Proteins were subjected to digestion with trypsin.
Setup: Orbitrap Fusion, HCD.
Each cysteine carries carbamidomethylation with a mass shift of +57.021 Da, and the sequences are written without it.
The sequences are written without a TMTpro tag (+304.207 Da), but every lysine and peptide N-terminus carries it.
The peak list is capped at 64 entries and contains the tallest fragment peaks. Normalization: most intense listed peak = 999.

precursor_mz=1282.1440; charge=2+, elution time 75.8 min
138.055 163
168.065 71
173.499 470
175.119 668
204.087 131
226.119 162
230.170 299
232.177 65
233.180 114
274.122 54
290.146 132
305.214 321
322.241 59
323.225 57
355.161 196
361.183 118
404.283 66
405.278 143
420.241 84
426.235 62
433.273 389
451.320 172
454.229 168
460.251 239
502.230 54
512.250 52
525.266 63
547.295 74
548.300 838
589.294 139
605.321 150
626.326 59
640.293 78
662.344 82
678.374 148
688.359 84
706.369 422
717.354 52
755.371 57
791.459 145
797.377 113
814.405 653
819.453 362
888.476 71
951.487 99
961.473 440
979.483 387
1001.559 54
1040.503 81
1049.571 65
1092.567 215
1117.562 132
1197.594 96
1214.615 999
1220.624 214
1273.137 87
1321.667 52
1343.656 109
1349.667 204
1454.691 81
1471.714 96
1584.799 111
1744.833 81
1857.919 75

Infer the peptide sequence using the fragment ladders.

Charge 2+ and m/z 1282.1440 put the neutral mass of the precursor at 2562.273 Da.

y ladder, starting at 19.018 for water plus a proton, read from the C-terminus:
y1 175.119: +156.101 = R
y2 290.146: +115.027 = D
y3 361.183: +71.037 = A
y4 460.251: +99.068 = V
y5 589.294: +129.043 = E
y6 717.354: +128.060 = Q
y7 814.405: +97.051 = P
y8 961.473: +147.068 = F
y? 1117.562: +156.089 = a gap consistent with R, or G + V
y? 1214.615: +97.053 = P
y? 1343.656: +129.041 = E
y? 1471.714: +128.058 = Q
y? 1584.799: +113.085 = L/I
y? 1744.833: +160.034 = C(+57.02)
y? 1857.919: +113.086 = L/I
Delta mass, final y ion to intact peptide (MH+): 705.36 = an unread stretch

b series | from N-terminus | start H+ (1.007):
b1 433.273: +432.266 = Q with the terminal +304.21
b2 548.300: +115.027 = D
b3 605.321: +57.021 = G
b4 706.369: +101.048 = T
b5 819.453: +113.084 = L/I
b6 979.483: +160.030 = C(+57.02)
b7 1092.567: +113.084 = L/I
b8 1220.624: +128.057 = Q
b9 1349.667: +129.043 = E

The steps fix QDGTLCLQEP<gap 156.089>FPQEVADR, where a mass stands for residues that they leave open. I and L are not distinguished.

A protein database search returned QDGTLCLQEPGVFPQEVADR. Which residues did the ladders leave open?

Gap 156.089 -> GV (156.090)
Total: 2562.271 Da calculated, 2562.273 Da from the precursor.

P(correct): 99%
Identified fragments: 175.12 is y1 | 226.12 is internal PQ | 274.12 is internal LC | 290.15 is y2 | 305.21 is intact tag | 355.16 is internal QEP | 361.18 is y3 | 405.28 is a1 | 433.27 is b1 | 454.23 is internal PQEV | 460.25 is y4 | 502.23 is internal FPQE | 525.27 is internal PQEVA | 548.30 is b2 | 589.29 is y5 | 605.32 is b3 | 626.33 is internal PGVFPQ | 640.29 is internal PQEVAD | 678.37 is a4 | 688.36 is b4-H2O | 706.37 is b4 | 717.35 is y6 | 791.46 is a5 | 797.38 is y7-NH3 | 814.41 is y7 | 819.45 is b5 | 951.49 is a6 | 961.47 is y8 | 979.48 is b6 | 1092.57 is b7 | 1117.56 is y10 | 1197.59 is y11-NH3 | 1214.62 is y11 | 1220.62 is b8 | 1273.14 is parent-H2O++ | 1321.67 is a9 | 1343.66 is y12 | 1349.67 is b9 | 1454.69 is y13-NH3 | 1471.71 is y13 | 1584.80 is y14 | 1744.83 is y15 | 1857.92 is y16